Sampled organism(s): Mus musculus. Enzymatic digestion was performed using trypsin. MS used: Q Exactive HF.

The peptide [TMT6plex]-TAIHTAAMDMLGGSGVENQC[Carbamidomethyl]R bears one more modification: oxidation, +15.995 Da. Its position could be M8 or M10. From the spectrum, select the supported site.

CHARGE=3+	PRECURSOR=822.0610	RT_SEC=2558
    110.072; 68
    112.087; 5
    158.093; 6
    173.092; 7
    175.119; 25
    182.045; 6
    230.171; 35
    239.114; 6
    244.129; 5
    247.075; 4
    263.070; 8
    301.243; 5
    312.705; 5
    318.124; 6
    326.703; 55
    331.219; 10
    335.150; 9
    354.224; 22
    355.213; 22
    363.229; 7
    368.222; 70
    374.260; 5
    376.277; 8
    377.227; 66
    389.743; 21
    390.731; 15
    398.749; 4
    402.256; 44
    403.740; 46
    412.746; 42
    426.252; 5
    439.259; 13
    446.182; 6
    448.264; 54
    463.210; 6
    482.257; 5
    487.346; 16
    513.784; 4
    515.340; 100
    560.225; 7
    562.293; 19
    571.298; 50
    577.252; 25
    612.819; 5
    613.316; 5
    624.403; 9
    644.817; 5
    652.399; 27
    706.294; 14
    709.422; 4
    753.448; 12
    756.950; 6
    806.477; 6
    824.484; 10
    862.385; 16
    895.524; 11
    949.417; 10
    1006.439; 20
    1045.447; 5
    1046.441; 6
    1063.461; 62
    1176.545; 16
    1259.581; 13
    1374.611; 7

The residue carrying it is M10: [TMT6plex]-TAIHTAAMDM[Oxidation]LGGSGVENQC[Carbamidomethyl]R. Looking at b8^2 at 513.784 and b9^2 at 571.298, the match is with M10, not with M8.

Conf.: 99%
Assigned peaks:
515.340 b3
368.222 b5-H2O^2
110.072 Imm-H
377.227 b5^2
1063.461 y10
326.703 b4^2
448.264 b7^2
571.298 b9^2
403.740 b6-H2O^2
402.256 b2
412.746 b6^2
230.171 whole tag
652.399 b4
175.119 y1
577.252 y4
1006.439 y9
562.293 b9-H2O^2
1176.545 y11
487.346 a3
862.385 y7
706.294 y5
1259.581 y12-CH4SO
439.259 b7-H2O^2
753.448 b5
895.524 b7
824.484 b6
949.417 y8
331.219 b1
624.403 a4
335.150 y2
263.070 internal DM[Oxidation]
1374.611 y13-CH4SO
173.092 internal TA
560.225 y4-NH3
158.093 y1-NH3
239.114 internal HT
806.477 b6-H2O
463.210 y3
318.124 y2-NH3
446.182 y3-NH3
1046.441 y10-NH3
374.260 a2
644.817 b10^2
244.129 internal TAA
112.087 Imm-R-NH3
1045.447 y10-H2O
513.784 b8^2
247.075 internal MD